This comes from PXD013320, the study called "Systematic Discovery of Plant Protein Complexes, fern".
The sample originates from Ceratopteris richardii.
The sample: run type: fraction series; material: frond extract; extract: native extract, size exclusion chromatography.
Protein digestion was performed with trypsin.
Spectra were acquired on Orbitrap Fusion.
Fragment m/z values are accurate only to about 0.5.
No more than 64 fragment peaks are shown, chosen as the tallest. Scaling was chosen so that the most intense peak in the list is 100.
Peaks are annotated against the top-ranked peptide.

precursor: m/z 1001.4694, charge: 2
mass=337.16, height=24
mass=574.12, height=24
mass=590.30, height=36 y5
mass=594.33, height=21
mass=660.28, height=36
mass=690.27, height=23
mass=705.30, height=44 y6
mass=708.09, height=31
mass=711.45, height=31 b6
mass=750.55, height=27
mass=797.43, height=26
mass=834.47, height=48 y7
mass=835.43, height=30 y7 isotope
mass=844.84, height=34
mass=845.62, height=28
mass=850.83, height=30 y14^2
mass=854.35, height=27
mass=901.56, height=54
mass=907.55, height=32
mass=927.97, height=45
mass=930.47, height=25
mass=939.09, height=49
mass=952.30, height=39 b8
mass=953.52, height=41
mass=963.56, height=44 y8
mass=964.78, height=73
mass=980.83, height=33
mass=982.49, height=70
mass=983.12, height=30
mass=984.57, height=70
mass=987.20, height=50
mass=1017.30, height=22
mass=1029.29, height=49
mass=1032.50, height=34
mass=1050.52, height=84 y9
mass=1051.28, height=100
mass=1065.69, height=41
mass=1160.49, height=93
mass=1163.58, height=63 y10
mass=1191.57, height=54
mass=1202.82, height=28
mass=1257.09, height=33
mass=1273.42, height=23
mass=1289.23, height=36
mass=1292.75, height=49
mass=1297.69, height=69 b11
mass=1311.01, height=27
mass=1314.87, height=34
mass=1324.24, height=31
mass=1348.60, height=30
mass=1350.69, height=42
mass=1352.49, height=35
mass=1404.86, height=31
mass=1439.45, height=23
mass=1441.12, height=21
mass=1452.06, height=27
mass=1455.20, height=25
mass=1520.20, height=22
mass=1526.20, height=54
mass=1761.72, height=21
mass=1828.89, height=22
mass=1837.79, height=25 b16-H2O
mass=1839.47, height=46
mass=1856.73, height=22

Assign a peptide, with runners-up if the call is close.
MAVFDFQLSEEDMQAIK [0.99]

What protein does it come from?
NADP-dependent oxidoreductase domain-containing protein (KP509_06G069100, A0A8T2UPT4), residues 275 to 291.